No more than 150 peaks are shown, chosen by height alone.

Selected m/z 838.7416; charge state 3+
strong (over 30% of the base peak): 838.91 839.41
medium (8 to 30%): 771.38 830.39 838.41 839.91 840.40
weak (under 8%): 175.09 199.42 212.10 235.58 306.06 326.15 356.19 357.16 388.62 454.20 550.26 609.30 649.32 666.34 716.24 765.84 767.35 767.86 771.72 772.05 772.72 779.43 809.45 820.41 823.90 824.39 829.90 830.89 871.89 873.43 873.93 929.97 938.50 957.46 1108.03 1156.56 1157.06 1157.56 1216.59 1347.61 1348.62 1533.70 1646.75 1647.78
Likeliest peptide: MAPNNQLVIWMDYEKGDSFKK
Confidence in the match: confident
PTMs: none
Elemental formula: C113H172N28O33S2
Error: -2.1 ppm
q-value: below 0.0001
Taxon: Bacillus atrophaeus
Observed mass: 2513.203 Da
Matched peaks: 771.38 y19+++, 771.72 y19+++ isotope, 175.09 a2, 454.20 int. PNNQ, 1347.61 y11, 824.39 y13++ isotope, 1533.70 y12, 929.97 y15++, 823.90 y13++, 1216.59 y10, 326.15 int. PNN, 1646.75 y13, 767.35 y12++, 873.43 y14++, 1348.62 y11 isotope, 1156.56 y19++, 772.05 y19+++ 2nd isotope, 873.93 y14++ isotope, 1157.56 y19++ 2nd isotope, 356.19 int. NQL, 809.45 y7, 938.50 y8, 1157.06 y19++ isotope, 1108.03 y18++

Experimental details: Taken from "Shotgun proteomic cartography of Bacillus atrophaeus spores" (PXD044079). The sample comes from Bacillus atrophaeus ATCC 9372. Shotgun proteomics was used to catalogue the proteome of Bacillus atrophaeus spores, a biological indicator used to test decontamination procedures. Four spore protein samples were analysed. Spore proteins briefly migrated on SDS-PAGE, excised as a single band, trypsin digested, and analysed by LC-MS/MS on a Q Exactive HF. Experimental condition: strain: ATCC 9372; material: spores; extract: SDS-PAGE single band, trypsin digest. Cleaved with trypsin. MS used: Q Exactive HF.